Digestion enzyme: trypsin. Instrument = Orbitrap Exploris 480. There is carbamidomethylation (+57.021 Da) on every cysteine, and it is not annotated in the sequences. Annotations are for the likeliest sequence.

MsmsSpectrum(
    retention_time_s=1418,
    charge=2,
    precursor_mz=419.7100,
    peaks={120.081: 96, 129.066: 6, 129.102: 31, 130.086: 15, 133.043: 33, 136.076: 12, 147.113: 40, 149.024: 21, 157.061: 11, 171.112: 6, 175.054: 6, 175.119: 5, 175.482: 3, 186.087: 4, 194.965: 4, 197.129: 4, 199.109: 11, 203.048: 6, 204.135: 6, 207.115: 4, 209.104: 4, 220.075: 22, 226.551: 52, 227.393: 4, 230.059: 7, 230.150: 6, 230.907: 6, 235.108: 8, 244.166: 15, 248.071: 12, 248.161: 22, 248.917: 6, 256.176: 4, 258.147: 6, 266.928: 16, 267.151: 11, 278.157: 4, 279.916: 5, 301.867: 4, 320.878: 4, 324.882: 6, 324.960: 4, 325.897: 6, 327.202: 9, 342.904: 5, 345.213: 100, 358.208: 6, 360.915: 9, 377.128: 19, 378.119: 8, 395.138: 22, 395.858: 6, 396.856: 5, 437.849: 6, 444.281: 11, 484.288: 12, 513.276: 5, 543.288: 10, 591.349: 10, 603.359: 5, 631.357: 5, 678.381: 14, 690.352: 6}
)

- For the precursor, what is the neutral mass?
  Evaluating 2 × (m/z − 1.00728) gives 837.405 Da.

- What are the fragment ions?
  Imm-F at 120.081; y1-H2O at 129.102; y1-NH3 at 130.086; a1 at 133.043; y1 at 147.113; int PT-CO at 171.112; int VP at 197.129; int PT at 199.109; a2 at 220.075; b2-H2O at 230.059; y2-H2O at 230.150; int SF at 235.108; b2 at 248.071; y2 at 248.161; y3-H2O at 327.202; y3 at 345.213; b3-H2O at 377.128; b3 at 395.138; y4 at 444.281; y5 at 591.349; y6 at 678.381

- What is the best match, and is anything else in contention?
  CSFVPTK
Confidence in the match: 99%
Runners-up: n/a